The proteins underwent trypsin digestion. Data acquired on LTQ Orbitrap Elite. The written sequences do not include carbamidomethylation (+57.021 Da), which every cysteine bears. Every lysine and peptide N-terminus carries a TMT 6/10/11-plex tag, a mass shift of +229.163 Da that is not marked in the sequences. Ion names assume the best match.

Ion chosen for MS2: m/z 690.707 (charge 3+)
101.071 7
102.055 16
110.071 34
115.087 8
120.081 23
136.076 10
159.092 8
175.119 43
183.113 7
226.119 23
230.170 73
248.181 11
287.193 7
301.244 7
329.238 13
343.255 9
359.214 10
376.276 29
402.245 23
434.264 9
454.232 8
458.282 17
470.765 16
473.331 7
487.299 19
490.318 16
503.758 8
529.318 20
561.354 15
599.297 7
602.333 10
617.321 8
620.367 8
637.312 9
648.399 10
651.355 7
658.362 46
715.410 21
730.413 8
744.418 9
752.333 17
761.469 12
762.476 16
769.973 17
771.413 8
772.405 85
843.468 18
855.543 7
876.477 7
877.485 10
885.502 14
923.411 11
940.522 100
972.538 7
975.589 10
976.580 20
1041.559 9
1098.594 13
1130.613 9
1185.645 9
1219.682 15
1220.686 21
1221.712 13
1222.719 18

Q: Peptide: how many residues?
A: 17 residues long.

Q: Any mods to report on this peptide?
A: No, none.

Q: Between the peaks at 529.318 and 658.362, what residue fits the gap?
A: For a gap of 129.044, the match is glutamate (E), with residue mass 129.043.

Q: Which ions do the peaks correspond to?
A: y1 (175.119), y4 (487.299), y6 (715.410), y7 (843.468), y8 (940.522), y8^2 (470.765), y10 (1098.594), b1 (343.255), b2 (458.282), b3 (529.318), b4 (658.362), b5 (772.405), int PQ (226.119), int PQLD (454.232), imm(Q) (101.071), imm(E) (102.055), intact tag (230.170)

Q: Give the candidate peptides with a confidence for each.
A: IDAENLSSAPQLDQALR
Match confidence: very high
Could also be: nothing close